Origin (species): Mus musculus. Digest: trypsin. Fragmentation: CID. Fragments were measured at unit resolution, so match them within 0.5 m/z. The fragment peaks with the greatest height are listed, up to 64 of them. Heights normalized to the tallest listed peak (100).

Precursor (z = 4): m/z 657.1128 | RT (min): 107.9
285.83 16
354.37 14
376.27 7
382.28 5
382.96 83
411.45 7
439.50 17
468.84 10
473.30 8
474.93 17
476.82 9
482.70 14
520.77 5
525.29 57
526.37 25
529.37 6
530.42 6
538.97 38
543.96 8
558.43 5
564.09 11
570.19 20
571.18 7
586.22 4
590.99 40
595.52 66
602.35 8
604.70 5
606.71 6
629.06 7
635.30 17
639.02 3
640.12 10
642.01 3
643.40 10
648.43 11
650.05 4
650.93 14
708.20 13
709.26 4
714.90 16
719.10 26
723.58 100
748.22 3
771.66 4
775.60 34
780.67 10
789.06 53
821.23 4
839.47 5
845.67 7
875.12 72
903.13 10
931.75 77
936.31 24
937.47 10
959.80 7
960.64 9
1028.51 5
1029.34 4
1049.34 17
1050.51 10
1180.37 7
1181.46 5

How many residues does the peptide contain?
Peptide length = 19 residues.

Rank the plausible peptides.
(tmt)-FEAMLDLMQQLQALGHPPK(tmt)
Estimated confidence: 0.99

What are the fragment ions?
y3^2 (285.83), y1 (376.27), y5^2 (382.96), b6^2 (468.84), y2 (473.30), y7^2 (474.93), y11^3 (482.70), b7^2 (525.29), y8^2 (538.97), y13^3 (564.09), y3 (570.19), y3 isotope (571.18), y9^2 (595.52), y14^3 (602.35), y15^3 (640.12), b4 (708.20), b4 isotope (709.26), b10^2 (719.10), y11^2 (723.58), b11^2 (775.60), y12^2 (789.06), b5 (821.23), b12^2 (839.47), y13^2 (845.67), b13^2 (875.12), y14^2 (903.13), b14^2 (931.75), b6 (936.31), b6 isotope (937.47), b16^2 (1028.51), b7 (1049.34), b7 isotope (1050.51), b8 (1180.37), b8 isotope (1181.46)

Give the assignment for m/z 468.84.
m/z 468.84 corresponds to b6^2, i.e. the first 6 residues (FEAMLD), charge 2+.

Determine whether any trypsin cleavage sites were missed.
Count: 0.